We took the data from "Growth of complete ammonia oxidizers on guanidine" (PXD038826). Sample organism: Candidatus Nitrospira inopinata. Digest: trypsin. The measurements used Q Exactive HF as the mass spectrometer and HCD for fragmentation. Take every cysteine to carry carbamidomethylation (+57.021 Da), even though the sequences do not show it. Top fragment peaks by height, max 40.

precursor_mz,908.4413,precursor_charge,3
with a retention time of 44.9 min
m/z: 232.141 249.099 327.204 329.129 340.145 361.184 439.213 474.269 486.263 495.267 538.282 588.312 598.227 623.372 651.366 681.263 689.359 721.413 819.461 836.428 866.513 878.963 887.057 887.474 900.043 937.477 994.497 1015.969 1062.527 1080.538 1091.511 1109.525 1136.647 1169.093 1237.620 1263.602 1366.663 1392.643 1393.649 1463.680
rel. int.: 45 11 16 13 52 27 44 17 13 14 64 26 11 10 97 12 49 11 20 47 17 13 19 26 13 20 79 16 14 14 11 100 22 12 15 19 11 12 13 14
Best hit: unidentified
Neutral mass: 2722.302 Da